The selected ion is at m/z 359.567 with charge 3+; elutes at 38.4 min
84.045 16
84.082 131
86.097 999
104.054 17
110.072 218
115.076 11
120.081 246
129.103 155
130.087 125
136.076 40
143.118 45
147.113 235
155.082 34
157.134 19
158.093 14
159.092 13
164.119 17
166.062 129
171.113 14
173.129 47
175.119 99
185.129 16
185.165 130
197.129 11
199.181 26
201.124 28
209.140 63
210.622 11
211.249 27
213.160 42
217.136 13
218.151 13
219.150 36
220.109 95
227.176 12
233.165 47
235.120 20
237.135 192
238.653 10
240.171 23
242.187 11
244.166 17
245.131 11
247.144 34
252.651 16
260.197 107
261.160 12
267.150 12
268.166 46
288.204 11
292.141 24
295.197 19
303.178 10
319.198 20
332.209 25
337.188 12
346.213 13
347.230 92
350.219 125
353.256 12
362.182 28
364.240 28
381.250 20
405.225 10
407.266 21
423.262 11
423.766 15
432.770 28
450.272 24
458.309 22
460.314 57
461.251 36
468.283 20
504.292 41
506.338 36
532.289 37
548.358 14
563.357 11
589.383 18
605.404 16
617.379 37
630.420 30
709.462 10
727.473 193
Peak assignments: imm K-NH3 = 84.08; imm L/I = 86.10; imm H = 110.07; y1-H2O = 129.10; y1-NH3 = 130.09; int(GI-CO) = 143.12; y1 = 147.11; int(PG) = 155.08; int(GI) = 171.11; int(LS-CO) = 173.13; a2 = 185.17; int(IL-CO) = 199.18; int(LS) = 201.12; int(VH-CO) = 209.14; b2 = 213.16; int(IL) = 227.18; int(HP) = 235.12; int(VH) = 237.14; y2-H2O = 242.19; b5(2+) = 252.65; y2 = 260.20; int(PGI) = 268.17; int(HPG) = 292.14; b3-H2O = 332.21; y3 = 347.23; b3 = 350.22; y7(2+) = 364.24; int(PGIL) = 381.25; int(HPGI) = 405.23; y8-H2O(2+) = 423.77; y8(2+) = 432.77; y4 = 460.31; int(PGILS) = 468.28; b5 = 504.29; a6 = 589.38; b6 = 617.38; y6 = 630.42; y7-H2O = 709.46; y7 = 727.47
Candidates:
* LVHPGILSLK: 0.99
Theoretical neutral mass: 1075.6754 Da | Cleavages seen: 8 of 9 | Observed mass: 1075.679 Da | Order not shown by the fragments: L1-V2

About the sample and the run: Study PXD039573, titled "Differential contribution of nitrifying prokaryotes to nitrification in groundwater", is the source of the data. Experimental condition: material: groundwater filter biomass (0.2 µm); setting: karstic carbonate rock aquifer groundwater; extract: phenol-chloroform protein extract, in-gel tryptic digest. Digestion was done with trypsin. MS instrument: Q Exactive HF | fragmentation: HCD.